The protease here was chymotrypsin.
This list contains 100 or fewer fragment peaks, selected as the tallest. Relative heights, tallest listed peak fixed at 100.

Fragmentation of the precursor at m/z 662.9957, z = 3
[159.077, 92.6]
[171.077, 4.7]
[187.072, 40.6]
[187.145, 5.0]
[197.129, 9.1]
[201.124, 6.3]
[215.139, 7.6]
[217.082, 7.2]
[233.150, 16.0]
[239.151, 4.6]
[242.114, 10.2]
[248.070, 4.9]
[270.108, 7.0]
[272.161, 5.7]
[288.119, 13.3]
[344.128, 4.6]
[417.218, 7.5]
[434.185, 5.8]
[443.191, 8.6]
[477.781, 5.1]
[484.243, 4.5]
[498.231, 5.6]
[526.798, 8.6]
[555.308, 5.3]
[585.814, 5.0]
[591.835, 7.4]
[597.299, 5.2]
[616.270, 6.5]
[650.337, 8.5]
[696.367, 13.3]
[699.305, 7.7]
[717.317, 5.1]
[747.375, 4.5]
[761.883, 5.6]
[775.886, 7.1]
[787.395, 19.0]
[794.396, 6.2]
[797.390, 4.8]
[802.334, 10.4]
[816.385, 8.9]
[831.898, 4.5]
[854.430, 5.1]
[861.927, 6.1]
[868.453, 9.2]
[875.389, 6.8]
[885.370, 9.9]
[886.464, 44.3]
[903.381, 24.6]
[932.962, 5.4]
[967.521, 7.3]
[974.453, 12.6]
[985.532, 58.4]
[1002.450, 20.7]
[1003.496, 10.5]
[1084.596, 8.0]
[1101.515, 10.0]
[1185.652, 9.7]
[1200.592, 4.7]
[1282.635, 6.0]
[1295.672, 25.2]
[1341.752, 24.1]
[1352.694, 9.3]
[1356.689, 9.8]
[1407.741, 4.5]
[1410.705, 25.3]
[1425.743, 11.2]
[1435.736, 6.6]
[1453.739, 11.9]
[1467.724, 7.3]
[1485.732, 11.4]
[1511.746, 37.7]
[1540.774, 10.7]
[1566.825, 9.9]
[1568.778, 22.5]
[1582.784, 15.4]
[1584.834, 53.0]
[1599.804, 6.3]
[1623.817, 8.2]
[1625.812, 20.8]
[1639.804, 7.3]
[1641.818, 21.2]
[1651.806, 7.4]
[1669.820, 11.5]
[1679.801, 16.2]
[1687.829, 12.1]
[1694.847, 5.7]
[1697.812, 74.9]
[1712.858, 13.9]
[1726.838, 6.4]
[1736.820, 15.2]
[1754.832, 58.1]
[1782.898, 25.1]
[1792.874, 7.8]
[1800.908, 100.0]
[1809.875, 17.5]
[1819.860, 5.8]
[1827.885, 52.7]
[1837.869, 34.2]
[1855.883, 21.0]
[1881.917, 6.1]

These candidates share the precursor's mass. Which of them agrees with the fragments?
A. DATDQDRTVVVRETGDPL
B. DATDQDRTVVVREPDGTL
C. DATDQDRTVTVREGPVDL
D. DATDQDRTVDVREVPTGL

B, sequence DATDQDRTVVVREPDGTL.

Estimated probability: 99%
Annotation:
m/z 1800.908: y16
m/z 159.077: a2
m/z 1697.812: b15
m/z 985.532: y9
m/z 1754.832: b16
m/z 1584.834: y14
m/z 1827.885: a17
m/z 886.464: y8
m/z 187.072: b2
m/z 1837.869: b17-H2O
m/z 1782.898: y16-H2O
m/z 903.381: b8
m/z 1341.752: y12
m/z 1855.883: b17
m/z 1002.450: b9
m/z 787.395: y7
m/z 1679.801: b15-H2O
m/z 233.150: y2
m/z 1582.784: b14
m/z 1736.820: b16-H2O
m/z 288.119: b3
m/z 974.453: a9
m/z 1669.820: a15
m/z 1485.732: b13
m/z 802.334: b7
m/z 1101.515: b10
m/z 1566.825: y14-H2O
m/z 885.370: b8-H2O
m/z 1356.689: b12
m/z 1185.652: y11
m/z 868.453: y8-H2O
m/z 443.191: b8-H2O++
m/z 1084.596: y10
m/z 215.139: y2-H2O
m/z 1467.724: b13-H2O
m/z 967.521: y9-H2O
m/z 217.082: internal TD
m/z 270.108: b3-H2O
m/z 875.389: a8
m/z 1726.838: a16
m/z 201.124: internal TV
m/z 272.161: y3-H2O
m/z 498.231: internal REPD
m/z 1200.592: b11
m/z 484.243: y5-H2O